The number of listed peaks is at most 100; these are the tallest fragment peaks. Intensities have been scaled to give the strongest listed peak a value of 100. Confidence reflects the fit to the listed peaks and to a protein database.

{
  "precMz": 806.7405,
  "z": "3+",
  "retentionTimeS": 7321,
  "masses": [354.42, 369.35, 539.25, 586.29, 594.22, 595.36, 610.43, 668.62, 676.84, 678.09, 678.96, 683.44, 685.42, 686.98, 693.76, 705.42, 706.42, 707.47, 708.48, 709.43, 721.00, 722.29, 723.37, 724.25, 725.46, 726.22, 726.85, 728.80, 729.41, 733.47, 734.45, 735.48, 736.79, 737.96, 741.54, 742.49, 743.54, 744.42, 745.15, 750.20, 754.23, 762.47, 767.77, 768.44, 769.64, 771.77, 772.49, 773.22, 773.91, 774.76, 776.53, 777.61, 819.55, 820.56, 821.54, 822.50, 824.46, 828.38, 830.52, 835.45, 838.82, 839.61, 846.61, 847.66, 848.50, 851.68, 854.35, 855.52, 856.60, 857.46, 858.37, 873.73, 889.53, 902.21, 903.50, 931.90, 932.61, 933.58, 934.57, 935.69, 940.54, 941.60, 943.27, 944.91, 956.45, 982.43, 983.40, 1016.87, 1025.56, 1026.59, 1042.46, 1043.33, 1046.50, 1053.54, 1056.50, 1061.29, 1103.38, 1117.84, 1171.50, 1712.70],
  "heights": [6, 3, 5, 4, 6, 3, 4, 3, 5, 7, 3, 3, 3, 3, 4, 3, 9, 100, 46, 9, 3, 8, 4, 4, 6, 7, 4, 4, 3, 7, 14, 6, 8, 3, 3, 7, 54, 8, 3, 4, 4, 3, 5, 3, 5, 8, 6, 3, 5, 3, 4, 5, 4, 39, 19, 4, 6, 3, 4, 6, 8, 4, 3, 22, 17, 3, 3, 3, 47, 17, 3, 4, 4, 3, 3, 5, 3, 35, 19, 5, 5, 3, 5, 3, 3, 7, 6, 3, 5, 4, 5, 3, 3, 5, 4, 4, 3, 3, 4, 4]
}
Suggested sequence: DR(+10.01)DNDSDDVESNLLLPAGIALR(+10.01) (high, 99%)
Modifications: a heavy SILAC label on R2 and a heavy SILAC label on R22; Calculated mass: 2417.1937 Da; Error: +2.5 ppm; Explained intensity: 53%
Assignments: y3 369.35, y5 539.25, y6 610.43, y7 707.47, y7 isotope 708.48, b13-H2O^2 734.45, b13^2 743.54, y8 820.56, y8 isotope 821.54, b7 828.38, b15-H2O^2 847.66, b15^2 856.60, y9 933.58, y9 isotope 934.57, b17^2 940.54, b8 943.27, b9 1042.46, b9 isotope 1043.33, b10 1171.50

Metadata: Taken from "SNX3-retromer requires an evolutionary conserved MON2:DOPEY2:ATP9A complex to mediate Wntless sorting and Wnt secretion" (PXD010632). Sample origin: Homo sapiens. Sample conditions: strain: RPE-1; material: cell lysate; extract: GFP nanotrap immunoprecipitation; silac channels: GFP (light), GFP-SNX3 (medium), GFP-SNX12 (heavy). The protease here was trypsin. Fragment spectra were generated by CID and measured on LTQ Orbitrap Velos. The fragment scans are low resolution (about ±0.5 m/z).